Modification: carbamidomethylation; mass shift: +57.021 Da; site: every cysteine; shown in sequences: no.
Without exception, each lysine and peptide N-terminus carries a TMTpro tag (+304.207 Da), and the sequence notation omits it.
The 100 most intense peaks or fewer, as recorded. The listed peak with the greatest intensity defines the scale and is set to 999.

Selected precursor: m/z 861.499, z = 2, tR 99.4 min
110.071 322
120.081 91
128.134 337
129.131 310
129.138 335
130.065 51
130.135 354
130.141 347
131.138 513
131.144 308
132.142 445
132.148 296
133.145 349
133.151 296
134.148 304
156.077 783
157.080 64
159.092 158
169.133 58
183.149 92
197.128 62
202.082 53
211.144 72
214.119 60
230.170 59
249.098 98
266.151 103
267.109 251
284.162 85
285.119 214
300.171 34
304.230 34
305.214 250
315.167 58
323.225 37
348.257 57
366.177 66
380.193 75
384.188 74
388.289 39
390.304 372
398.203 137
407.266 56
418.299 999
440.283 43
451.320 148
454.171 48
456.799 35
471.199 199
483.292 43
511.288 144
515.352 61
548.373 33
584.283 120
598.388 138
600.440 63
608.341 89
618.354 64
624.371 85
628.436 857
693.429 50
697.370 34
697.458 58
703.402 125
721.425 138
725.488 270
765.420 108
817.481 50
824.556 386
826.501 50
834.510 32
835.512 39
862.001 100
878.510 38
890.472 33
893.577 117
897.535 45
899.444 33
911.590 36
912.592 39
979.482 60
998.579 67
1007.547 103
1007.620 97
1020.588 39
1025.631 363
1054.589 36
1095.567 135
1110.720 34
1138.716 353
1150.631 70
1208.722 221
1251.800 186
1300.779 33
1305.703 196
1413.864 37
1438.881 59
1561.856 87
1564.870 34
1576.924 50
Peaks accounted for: 418.299 is b1; 628.436 is b3; 156.077 is y1; 131.138 is tag reporter; 132.142 is tag reporter; 824.556 is b5; 390.304 is a1; 1025.631 is b7; 130.135 is tag reporter; 1138.716 is b8; 133.145 is tag reporter; 130.141 is tag reporter; 128.134 is tag reporter; 129.138 is tag reporter; 110.071 is imm. H; 129.131 is tag reporter; 131.144 is tag reporter; 134.148 is tag reporter; 133.151 is tag reporter; 132.148 is tag reporter; 725.488 is b4; 267.109 is y2-H2O; 305.214 is tag ion; 285.119 is y2; 471.199 is y3; 1251.800 is b9; 159.092 is imm. W; 511.288 is int(PVSNI); 398.203 is int(PVSN); 584.283 is y4; 893.577 is b6-H2O; 266.151 is int(PVS-H2O); 1007.620 is b7-H2O; 183.149 is int(PL-CO); 608.341 is int(PLPVSN); 624.371 is int(PVSNIL); 284.162 is int(PVS); 211.144 is int(PL); 157.080 is y1 isotope; 600.440 is a3; 197.128 is int(PV); 515.352 is b2; 315.167 is int(SNI); 169.133 is int(PV-CO); 407.266 is int(PLPV); 202.082 is int(SN); 912.592 is b6 isotope; 911.590 is b6; 1110.720 is a8; 697.370 is y5; 300.171 is int(LW)
Hits:
1. IPLPVSNILWEH - 99%
PTMs: only the fixed ones
Elemental formula: C76[13C]7H129N17[15N]2O20
Matched intensity: 78%
Specificity: one end was not made by the enzyme
Order not shown by the fragments: none

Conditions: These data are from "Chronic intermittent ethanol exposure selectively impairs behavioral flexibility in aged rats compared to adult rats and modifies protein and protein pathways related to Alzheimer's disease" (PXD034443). Taxonomy: Rattus norvegicus. Recorded for this sample: material: hippocampus; time: aged (70 weeks old at start); tmt mix: ethanol gavage and water gavage rats; fraction: 5. Cleaved with trypsin. MS instrument: Q Exactive HF.